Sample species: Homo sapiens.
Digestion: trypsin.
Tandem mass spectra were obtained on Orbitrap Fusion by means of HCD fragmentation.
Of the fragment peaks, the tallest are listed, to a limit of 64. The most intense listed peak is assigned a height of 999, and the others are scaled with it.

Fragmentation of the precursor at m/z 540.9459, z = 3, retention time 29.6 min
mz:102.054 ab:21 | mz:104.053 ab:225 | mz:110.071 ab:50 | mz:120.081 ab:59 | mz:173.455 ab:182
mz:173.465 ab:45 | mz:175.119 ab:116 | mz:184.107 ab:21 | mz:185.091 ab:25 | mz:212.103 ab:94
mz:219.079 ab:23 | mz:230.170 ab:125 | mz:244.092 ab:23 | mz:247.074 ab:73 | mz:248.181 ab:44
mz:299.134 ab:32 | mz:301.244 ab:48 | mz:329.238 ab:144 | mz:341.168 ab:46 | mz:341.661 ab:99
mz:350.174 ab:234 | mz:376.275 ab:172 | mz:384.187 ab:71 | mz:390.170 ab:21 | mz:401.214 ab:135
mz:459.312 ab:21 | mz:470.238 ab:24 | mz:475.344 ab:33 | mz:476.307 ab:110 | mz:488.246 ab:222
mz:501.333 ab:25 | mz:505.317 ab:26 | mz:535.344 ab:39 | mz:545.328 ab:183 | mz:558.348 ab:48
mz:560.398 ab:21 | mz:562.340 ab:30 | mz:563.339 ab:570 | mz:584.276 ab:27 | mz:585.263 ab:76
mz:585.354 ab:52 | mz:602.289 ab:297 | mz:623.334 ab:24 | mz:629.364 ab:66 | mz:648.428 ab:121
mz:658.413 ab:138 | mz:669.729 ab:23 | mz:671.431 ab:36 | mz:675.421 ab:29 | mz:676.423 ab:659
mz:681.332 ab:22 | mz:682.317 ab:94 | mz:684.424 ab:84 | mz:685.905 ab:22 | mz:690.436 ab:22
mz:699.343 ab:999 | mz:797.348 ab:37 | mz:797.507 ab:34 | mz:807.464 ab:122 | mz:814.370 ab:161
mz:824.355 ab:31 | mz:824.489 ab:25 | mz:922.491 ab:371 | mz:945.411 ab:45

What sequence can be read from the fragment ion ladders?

The precursor ion at m/z 540.9459 carries charge 3+, so its neutral mass is 1619.816 Da.

From a start of water plus a proton (19.018), the y ions read from the C-terminal end:
y1 175.119: +156.101 = R
y3 401.214: +226.095 = a gap that could be E + P
y4 488.246: +87.032 = S
y5 602.289: +114.043 = N
y6 699.343: +97.054 = P
y7 814.370: +115.027 = D
y8 945.411: +131.041 = M
Last y -> MH+ (whole peptide): 675.41 = a gap, not read here

b series, read from the N-terminus, beginning at a proton (1.007):
b1 329.238: +328.231 = V with the terminal +229.16
b2 476.307: +147.069 = F
b3 563.339: +87.032 = S
b4 676.423: +113.084 = L/I
b5 807.464: +131.041 = M
b6 922.491: +115.027 = D

These singly charged ions give only part of the sequence: [+229.1629]-VFSLMDPNS[226.095]R. I and L are not distinguished.

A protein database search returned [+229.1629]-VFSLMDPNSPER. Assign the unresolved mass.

226.095 Da is PE, whose residues add up to 226.095.
Total: 1619.818 Da calculated, 1619.816 Da from the precursor.

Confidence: 0.99
Fragment assignments: 175.119 y_1+ +R; 401.214 y_3+ +PE; 488.246 y_4+ +S; 602.289 y_5+ +N; 699.343 y_6+ +P; 350.174 y_6++; 814.370 y_7+ +D; 945.411 y_8+ +M; 329.238 b_1+ +[+229.1629]-V; 476.307 b_2+ +F; 563.339 b_3+ +S; 676.423 b_4+ +L; 807.464 b_5+ +M; 922.491 b_6+ +D; 384.187 y_3-NH3+; 470.238 y_4-H2O+; 584.276 y_5-H2O+; 585.263 y_5-NH3+; 681.332 y_6-H2O+; 682.317 y_6-NH3+; 341.168 y_6-H2O++; 341.661 y_6-NH3++; 797.348 y_7-NH3+; 545.328 b_3-H2O+; 658.413 b_4-H2O+; 301.244 a_1+; 535.344 a_3+; 648.428 a_4+; 184.107 internal PN-CO; 185.091 internal SP; 212.103 internal PN; 219.079 internal MD-CO; 247.074 internal MD; 299.134 internal PNS; 102.054 immonium E; 104.053 immonium M; 120.081 immonium F; 230.170 intact tag